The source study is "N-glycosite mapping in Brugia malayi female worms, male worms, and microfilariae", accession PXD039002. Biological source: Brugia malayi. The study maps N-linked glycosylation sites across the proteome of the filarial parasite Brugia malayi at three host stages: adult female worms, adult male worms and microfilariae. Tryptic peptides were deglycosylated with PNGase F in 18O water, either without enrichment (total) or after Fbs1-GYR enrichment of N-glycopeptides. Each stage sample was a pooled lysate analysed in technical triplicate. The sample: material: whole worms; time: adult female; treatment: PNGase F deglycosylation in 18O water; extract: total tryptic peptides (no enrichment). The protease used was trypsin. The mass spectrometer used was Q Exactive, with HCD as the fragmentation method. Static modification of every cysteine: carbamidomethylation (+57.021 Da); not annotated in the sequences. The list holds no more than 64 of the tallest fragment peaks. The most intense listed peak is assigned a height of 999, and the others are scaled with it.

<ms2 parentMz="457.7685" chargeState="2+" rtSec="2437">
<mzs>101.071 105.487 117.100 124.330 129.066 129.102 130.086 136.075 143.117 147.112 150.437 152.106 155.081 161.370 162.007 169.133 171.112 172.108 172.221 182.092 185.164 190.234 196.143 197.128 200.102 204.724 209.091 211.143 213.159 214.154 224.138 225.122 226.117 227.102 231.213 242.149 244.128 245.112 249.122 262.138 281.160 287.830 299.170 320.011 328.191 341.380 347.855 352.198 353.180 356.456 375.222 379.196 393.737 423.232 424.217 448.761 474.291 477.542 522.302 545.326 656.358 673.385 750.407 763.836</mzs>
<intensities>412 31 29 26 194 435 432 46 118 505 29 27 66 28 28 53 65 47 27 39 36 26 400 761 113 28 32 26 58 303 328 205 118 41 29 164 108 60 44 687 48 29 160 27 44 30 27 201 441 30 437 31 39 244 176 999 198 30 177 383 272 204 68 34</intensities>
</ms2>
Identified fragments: y1 +K at 147.112, y2 +D at 262.138, y3 +I at 375.222, y4 +V at 474.291, y5 +A at 545.326, y6 +Q at 673.385, y7^2+ +L at 393.737, b2 +QL at 242.149, y1-18 at 129.102, y1-17 at 130.086, y2-18 at 244.128, y2-17 at 245.112, y6-17 at 656.358, y6-18^2+ at 328.191, b2-18 at 224.138, b2-17 at 225.122, b3-18 at 352.198, b3-17 at 353.180, b4-18 at 423.232, b4-17 at 424.217, b5-18 at 522.302, b7-18 at 750.407, a1 at 101.071, a2 at 214.154, precursor-18^2+ at 448.761, AV-28 internal at 143.117, AV internal at 171.112, QA-28 internal at 172.108, VI-28 internal at 185.164, QA internal at 200.102, VI internal at 213.159, QAV internal at 299.170
Best candidate: QLQAVIDK
Confidence: 99%
Mods: none; Precursor mass error: -0.9 ppm; Explained intensity: 77%; Backbone bonds with an ion: 7 of 7; From protein: Triosephosphate isomerase (bma-tpi-1, A0A0J9YA50); Organism: Brugia malayi; Observed mass: 913.522 Da; Order not shown by the fragments: none